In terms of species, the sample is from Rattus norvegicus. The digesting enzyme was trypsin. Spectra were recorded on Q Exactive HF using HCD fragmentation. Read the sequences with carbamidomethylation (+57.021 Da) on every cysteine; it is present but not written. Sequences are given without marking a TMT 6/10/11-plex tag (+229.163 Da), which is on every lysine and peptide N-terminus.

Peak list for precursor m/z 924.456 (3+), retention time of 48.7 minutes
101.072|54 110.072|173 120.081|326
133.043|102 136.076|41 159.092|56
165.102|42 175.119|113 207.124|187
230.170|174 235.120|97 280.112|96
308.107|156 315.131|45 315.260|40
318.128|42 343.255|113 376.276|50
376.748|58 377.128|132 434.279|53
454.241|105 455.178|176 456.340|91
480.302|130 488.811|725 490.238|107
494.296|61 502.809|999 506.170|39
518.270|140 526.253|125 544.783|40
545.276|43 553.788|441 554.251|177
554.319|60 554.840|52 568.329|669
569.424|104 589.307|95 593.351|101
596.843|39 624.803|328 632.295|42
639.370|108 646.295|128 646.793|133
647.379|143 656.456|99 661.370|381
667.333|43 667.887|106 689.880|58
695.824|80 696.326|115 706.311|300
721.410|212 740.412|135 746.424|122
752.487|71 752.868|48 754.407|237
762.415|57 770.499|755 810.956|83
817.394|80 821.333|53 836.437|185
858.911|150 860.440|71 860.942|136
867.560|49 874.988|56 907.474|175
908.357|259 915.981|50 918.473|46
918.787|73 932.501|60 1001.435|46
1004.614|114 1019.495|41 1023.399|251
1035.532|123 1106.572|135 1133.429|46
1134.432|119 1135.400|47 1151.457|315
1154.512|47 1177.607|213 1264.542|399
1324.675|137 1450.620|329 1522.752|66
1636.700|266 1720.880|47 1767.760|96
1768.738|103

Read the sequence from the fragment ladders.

For the precursor at m/z 924.456 in charge state 3+, the neutral mass is 2770.346 Da.

Take water plus a proton (19.018) as the start and read the y series from the C-terminus:
y1 175.119: +156.101 = R
y 490.238: +315.119 = a gap, perhaps E + W
y 706.311: +216.073 = a gap, perhaps D + T, or E + S
y 821.333: +115.022 = D
y 1023.399: +202.066 = a gap, perhaps A + M, or D + S
y 1151.457: +128.058 = Q
y 1264.542: +113.085 = L/I
y 1450.620: +186.078 = W
y 1636.700: +186.080 = W
Spacing between the final y ion and MH+: 1134.65 = an open gap

We read the b series from the N-terminus, starting from a proton (1.007):
b1 343.255: +342.248 = L/I with the terminal +229.16
b2 456.340: +113.085 = L/I
b3 569.424: +113.084 = L/I
b4 656.456: +87.032 = S
b5 770.499: +114.043 = N
b6 867.560: +97.061 = P
b7 1004.614: +137.054 = H

Between the cleavages of b 1004.614 and y 1636.700, by the precursor mass: 131.05 = M

Putting the steps together: LLLSNPHMWWLQ<gap 202.066>D<gap 216.073><gap 315.119>R. This is not a full sequence. Mass does not tell L from I, so L stands for either.

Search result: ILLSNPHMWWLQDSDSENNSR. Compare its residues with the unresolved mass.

202.066: DS, 202.059 by calculation
216.073: SE, 216.075 by calculation
315.119: NNS, 315.118 by calculation
The whole peptide comes to 2770.334 Da, against 2770.346 measured.

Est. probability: 0.99
Peaks accounted for:
101.072	imm. Q
110.072	imm. H
159.092	imm. W
175.119	y1+
207.124	internal PH-CO
230.170	tag ion
235.120	internal PH
315.260	a1+
318.128	internal MW
343.255	b1+
456.340	b2+
490.238	y4+
494.296	b7-NH3++
502.809	b7++
568.329	b8++
569.424	b3+
656.456	b4+
661.370	b9++
706.311	y6+
752.487	b5-H2O+
754.407	b10++
770.499	b5+
810.956	b11++
821.333	y7+
867.560	b6+
874.988	b12++
918.787	precursor-NH3+++
932.501	b13++
1001.435	y16++
1004.614	b7+
1023.399	y9+
1134.432	y10-NH3+
1151.457	y10+
1264.542	y11+
1450.620	y12+
1636.700	y13+